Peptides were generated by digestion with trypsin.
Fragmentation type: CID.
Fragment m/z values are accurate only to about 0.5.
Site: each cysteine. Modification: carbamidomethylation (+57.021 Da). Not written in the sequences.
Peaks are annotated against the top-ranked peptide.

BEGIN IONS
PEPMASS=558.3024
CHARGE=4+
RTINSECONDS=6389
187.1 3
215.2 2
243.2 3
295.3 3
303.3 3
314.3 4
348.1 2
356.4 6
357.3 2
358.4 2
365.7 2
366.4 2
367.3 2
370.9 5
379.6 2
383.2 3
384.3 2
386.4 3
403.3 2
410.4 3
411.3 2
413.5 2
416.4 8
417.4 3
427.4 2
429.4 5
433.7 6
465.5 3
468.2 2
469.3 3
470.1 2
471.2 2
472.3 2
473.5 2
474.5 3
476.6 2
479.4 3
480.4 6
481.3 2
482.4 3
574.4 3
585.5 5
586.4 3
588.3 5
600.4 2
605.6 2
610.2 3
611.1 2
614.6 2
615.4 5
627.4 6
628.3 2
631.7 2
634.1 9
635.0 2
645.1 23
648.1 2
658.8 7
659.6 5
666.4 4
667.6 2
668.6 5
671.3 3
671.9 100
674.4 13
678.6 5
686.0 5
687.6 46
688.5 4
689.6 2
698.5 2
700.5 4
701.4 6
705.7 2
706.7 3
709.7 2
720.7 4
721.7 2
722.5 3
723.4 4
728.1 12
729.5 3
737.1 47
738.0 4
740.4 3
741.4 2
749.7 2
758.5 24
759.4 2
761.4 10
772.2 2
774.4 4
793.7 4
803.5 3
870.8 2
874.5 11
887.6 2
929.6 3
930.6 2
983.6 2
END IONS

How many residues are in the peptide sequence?
Length: 20 residues.

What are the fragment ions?
mz,ion
303.3,y2 +RK
687.6,y12 2+
737.1,y13 2+ +V
645.1,b6
758.5,b7 +I
728.1,y13-H2O 2+
634.1,b13-H2O 2+
759.4,b7 iso1

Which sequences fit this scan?
ISTNQTIVGSLGLDYHLDRK (almost certain)

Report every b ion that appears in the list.
b6 and b7.